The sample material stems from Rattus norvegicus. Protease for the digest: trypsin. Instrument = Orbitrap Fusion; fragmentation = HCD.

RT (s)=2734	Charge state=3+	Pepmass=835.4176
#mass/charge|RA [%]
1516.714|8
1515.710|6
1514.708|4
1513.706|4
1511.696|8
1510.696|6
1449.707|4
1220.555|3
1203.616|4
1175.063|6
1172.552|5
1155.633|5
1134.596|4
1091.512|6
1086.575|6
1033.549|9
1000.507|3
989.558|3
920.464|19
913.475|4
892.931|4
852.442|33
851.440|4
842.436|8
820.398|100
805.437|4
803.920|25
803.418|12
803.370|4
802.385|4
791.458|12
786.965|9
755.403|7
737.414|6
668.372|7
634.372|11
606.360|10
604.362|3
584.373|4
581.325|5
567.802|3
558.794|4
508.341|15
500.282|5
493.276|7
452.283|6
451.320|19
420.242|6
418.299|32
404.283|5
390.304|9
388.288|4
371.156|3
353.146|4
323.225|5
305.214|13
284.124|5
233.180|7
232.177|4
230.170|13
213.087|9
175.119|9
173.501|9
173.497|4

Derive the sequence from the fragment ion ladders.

With a charge of 3+, the precursor at m/z 835.4176 amounts to 2503.231 Da as a neutral molecule.

y series read C-terminus first; origin at water plus a proton (19.018):
y1 451.320: +432.302 = K(+304.21)
y2 508.341: +57.021 = G
y3 668.372: +160.031 = C(+57.02)
y4 755.403: +87.031 = S
y5 842.436: +87.033 = S
y6 913.475: +71.039 = A
y7 1000.507: +87.032 = S
What remains between the final y ion and the whole peptide (MH+)? 1503.73 = a stretch of undetermined residues

b ladder from the N-terminus, baseline proton = 1.007:
b1 420.242: +419.235 = D with the terminal +304.21
b3 634.372: +214.130 = possibly L/I + T (order not shown)
b? 805.437: +171.065 = possibly G + N (order not shown)
b? 920.464: +115.027 = D
b? 1033.549: +113.085 = L/I
b? 1134.596: +101.047 = T

From b 1134.596, y 1000.507 and the neutral mass: 370.14 = a stretch of undetermined residues

These steps get as far as (tmtpro)-D(214.130 Da)(171.065 Da)DLT(370.14 Da)SASSC(cam)GK(tmtpro), leaving the gaps open. Any L could be I.

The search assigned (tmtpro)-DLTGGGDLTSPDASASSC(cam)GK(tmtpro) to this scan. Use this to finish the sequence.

LT accounts for the 214.130 gap (calc. 214.132).
GGG accounts for the 171.065 gap (calc. 171.064).
SPDA accounts for the 370.14 gap (calc. 370.149).
Total: 2503.236 Da calculated, 2503.231 Da from the precursor.

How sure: 99%
Ions assigned: y1 451.320 | y2 508.341 | y3 668.372 | y4 755.403 | y5 842.436 | y6 913.475 | y7 1000.507 | b1 420.242 | b3 634.372 | b6 805.437 | b7 920.464 | b8 1033.549 | b9 1134.596 | b10-H2O 1203.616 | int PDA 284.124 | int SPDA 371.156 | intact tag 305.214